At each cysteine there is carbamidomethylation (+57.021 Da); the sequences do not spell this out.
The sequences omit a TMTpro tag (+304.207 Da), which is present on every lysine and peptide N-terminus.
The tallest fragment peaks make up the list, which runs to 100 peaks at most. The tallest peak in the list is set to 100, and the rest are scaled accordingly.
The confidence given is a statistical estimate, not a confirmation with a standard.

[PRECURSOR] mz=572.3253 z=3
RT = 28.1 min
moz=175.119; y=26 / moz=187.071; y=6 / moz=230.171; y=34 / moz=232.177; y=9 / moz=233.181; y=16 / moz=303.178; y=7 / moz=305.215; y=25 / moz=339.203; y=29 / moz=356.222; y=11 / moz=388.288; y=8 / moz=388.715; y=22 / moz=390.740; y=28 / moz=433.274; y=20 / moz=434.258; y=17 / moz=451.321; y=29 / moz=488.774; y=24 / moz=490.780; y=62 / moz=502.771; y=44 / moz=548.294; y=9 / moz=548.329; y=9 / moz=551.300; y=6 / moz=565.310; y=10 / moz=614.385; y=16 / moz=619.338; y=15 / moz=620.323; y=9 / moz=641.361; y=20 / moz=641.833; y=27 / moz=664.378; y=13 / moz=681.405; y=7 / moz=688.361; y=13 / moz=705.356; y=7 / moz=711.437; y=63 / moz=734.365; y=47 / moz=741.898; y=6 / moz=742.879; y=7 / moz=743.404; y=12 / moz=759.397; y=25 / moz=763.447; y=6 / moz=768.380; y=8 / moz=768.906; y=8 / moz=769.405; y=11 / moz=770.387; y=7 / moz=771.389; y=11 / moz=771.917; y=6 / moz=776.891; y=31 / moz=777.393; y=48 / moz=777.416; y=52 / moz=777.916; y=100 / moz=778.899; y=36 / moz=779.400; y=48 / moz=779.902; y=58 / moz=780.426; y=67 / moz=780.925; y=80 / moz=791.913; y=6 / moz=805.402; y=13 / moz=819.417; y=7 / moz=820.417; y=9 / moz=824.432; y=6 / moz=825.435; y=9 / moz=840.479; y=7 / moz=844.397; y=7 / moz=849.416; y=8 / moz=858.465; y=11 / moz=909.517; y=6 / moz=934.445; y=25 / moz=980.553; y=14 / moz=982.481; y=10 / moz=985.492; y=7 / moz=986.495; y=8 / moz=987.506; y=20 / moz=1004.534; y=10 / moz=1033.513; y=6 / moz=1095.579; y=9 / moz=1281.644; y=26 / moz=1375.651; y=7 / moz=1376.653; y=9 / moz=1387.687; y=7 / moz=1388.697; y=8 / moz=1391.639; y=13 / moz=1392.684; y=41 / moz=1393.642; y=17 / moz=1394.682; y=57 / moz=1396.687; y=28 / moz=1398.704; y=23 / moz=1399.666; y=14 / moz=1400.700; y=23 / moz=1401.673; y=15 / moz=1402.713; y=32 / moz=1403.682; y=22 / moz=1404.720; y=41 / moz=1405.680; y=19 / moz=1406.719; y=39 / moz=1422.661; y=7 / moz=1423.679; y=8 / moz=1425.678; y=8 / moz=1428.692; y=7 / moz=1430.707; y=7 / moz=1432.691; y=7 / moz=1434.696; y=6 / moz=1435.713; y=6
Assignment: EGERVEPYK [very high]
Mods: only the fixed ones; Molecular formula: C64[13C]14H125N15[15N]4O23; Calculated monoisotopic mass: 1713.9547 Da; Error: -0.4 ppm; Bonds covered: 7 of 8; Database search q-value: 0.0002; Organism: Mus musculus
Fragment assignments:
711.437	y3
502.771	b6^2+
451.321	y1
759.397	b4-17
305.215	tag ion
388.715	b4^2+
641.361	y8^2+
987.506	b6-17
434.258	b1
614.385	y2
356.222	y3^2+
858.465	b5-17
1004.534	b6
548.329	y6^2+
620.323	b3
840.479	y4
551.300	b7^2+

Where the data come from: The sample under study is from Mus musculus. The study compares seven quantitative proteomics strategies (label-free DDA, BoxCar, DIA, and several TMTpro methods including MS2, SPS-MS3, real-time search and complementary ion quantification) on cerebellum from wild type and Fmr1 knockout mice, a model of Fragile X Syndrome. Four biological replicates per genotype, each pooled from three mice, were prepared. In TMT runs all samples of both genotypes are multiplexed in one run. Cryopulverized cerebellum lysed by sonication, DTT/CAA, SP3 cleanup and on-bead Trypsin/LysC digestion; TMTpro labeling and high pH reverse phase fractionation; EASY-nLC 1200, 50 cm EASY-Spray column, Orbitrap Eclipse with MS2, SPS-MS3 or RTS-MS3 acquisition. Sample conditions: material: cerebellum; tmt mix: wild type and Fmr1 knockout. The digestion used trypsin. Run on Orbitrap Eclipse, fragmented with HCD.